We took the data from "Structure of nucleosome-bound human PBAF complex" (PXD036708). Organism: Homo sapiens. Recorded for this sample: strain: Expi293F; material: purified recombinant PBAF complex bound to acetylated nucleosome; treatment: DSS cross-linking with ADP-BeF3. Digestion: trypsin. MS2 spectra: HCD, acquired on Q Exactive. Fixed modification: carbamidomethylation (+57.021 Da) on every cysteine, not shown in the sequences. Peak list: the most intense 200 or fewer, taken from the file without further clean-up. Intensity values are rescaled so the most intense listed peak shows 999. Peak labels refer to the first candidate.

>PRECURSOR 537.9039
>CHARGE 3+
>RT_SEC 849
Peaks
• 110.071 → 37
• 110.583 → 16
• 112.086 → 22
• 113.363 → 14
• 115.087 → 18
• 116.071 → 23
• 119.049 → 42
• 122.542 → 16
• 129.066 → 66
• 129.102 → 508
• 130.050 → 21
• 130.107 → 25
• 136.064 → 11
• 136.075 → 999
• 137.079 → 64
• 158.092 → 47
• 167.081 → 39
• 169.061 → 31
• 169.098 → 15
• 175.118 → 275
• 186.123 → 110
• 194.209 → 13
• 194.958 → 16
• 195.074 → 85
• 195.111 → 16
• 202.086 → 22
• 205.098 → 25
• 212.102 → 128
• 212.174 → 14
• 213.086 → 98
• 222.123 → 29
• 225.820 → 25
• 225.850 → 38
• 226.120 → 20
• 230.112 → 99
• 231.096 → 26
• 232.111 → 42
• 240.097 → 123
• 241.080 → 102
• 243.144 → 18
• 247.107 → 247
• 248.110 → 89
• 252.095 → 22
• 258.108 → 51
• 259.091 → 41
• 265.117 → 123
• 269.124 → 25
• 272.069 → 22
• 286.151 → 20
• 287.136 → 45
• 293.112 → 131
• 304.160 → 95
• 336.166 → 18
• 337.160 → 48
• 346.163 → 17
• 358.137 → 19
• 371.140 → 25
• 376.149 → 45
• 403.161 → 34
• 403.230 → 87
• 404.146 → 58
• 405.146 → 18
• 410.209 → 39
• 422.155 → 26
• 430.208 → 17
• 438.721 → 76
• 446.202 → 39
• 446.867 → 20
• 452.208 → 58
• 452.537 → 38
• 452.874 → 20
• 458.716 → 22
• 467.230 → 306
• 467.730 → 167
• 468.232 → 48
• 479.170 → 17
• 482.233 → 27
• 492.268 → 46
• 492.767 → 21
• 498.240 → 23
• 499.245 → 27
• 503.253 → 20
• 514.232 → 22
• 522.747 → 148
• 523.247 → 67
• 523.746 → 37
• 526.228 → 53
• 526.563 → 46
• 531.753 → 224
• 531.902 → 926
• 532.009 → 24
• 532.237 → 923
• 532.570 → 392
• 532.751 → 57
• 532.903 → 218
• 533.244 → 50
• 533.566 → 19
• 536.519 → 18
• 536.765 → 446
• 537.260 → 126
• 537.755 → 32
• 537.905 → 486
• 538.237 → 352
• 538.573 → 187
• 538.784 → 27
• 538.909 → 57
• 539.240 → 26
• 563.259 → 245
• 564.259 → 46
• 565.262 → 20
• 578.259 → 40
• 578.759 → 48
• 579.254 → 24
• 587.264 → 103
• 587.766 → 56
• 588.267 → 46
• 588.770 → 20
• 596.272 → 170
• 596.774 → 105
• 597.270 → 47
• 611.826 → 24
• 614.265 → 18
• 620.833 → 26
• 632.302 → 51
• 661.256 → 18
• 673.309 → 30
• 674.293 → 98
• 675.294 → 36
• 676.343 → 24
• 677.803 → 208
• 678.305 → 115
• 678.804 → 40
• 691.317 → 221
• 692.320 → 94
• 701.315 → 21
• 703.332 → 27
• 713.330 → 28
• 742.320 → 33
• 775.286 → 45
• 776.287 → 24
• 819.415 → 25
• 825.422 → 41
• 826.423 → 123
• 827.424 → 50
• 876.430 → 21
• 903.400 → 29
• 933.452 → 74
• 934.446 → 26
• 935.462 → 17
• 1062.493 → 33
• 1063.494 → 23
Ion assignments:
- y1, 175.118
- y2, 304.160
- y3, 403.230
- y4, 563.259
- y5, 691.317
- y5²⁺, 346.163
- y6, 819.415
- y6²⁺, 410.209
- y7, 876.430
- y7²⁺, 438.721
- y8, 933.452
- y8²⁺, 467.230
- y9, 1062.493
- y9²⁺, 531.753
- y10²⁺, 596.272
- y11²⁺, 677.803
- y11³⁺, 452.208
- y12²⁺, 742.320
- b2, 258.108
- y1-NH3, 158.092
- y2-H2O, 286.151
- y2-NH3, 287.136
- y5-H2O, 673.309
- y5-NH3, 674.293
- y5-H2O²⁺, 337.160
- y7-NH3²⁺, 430.208
- y8-NH3²⁺, 458.716
- y9-H2O²⁺, 522.747
- y10-H2O²⁺, 587.264
- b2-H2O, 240.097
- b2-NH3, 241.080
- b3-H2O, 403.161
- b3-NH3, 404.146
- b7-H2O, 775.286
- a2, 230.112
- precursor-H2O³⁺, 531.902
- precursor³⁺, 537.905
- internal GK, 186.123
- internal EE-CO, 231.096
- internal GGK, 243.144
- internal EE, 259.091
- internal EY-CO, 265.117
- internal EY, 293.112
- internal EYE, 422.155
- R-NH3 immonium, 112.086
- Y immonium, 136.075
- Y immonium iso1, 137.079
- b3-NH3 iso1, 405.146
- y8²⁺ iso1, 467.730
- y8²⁺ iso2, 468.232
- y9-H2O²⁺ iso1, 523.247
- y9-H2O²⁺ iso2, 523.746
- precursor-H2O³⁺ iso1, 532.237
- precursor-H2O³⁺ iso2, 532.570
- precursor-H2O³⁺ iso3, 532.903
- precursor³⁺ iso1, 538.237
- precursor³⁺ iso2, 538.573
- precursor³⁺ iso3, 538.909
- y4 iso1, 564.259
- y4 iso2, 565.262
- y10-H2O²⁺ iso1, 587.766
- y10-H2O²⁺ iso2, 588.267
- y10-H2O²⁺ iso3, 588.770
- y10²⁺ iso1, 596.774
- y10²⁺ iso2, 597.270
- y5-NH3 iso1, 675.294
- y11²⁺ iso1, 678.305
- y11²⁺ iso2, 678.804
- y5 iso1, 692.320
- b7-H2O iso1, 776.287
- y9 iso1, 1063.494
Rank 1: QEYEEGGKQCVER
Confidence: almost certain
Theoretical neutral mass: 1610.6995 Da
Mass error: -6.0 ppm
Share of listed intensity explained: 71%
Backbone bonds with an ion: 12 of 12
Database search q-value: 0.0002
Residues whose order the peaks leave open: none